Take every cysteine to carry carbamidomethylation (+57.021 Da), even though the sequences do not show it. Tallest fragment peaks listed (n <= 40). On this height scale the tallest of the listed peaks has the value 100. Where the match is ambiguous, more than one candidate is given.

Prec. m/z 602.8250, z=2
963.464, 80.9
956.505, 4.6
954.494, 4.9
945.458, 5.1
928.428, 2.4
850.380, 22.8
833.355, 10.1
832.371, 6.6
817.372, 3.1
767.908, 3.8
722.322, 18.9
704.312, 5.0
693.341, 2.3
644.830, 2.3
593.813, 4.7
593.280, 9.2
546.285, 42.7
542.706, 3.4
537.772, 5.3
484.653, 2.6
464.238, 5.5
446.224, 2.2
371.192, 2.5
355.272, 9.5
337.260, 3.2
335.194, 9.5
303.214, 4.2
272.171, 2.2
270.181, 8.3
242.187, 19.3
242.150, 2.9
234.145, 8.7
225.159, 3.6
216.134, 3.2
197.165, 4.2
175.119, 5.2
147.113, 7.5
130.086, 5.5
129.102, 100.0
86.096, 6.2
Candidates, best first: {"LKLQEEETSK": 0.99}
Precursor error: +0.6 ppm
Bonds covered: 9 of 9
Protein match: Uncharacterized protein (KIW84_074098, A0A9D4VSV0)
Position in protein: 357-366
Precursor neutral mass: 1203.635 Da
Order not shown by the fragments: none
Assignments:
147.113: y1
234.145: y2
335.194: y3
464.238: y4
593.280: y5
722.322: y6
850.380: y7
963.464: y8
546.285: y9 2+
242.187: b2
355.272: b3
129.102: y1-H2O
130.086: y1-NH3
216.134: y2-H2O
446.224: y4-H2O
704.312: y6-H2O
832.371: y7-H2O
833.355: y7-NH3
945.458: y8-H2O
537.772: y9-NH3 2+
225.159: b2-NH3
337.260: b3-H2O
242.150: int LQ
371.192: int LQE
86.096: immonium L/I

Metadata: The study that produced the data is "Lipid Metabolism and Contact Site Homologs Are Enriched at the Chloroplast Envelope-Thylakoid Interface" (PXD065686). The sample material stems from Lathyrus oleraceus. The sample: material: chloroplast membrane fraction; extract: sucrose gradient membrane fraction, in-gel tryptic digest. The peptides come from proteins digested with trypsin. Instrument | Orbitrap Eclipse.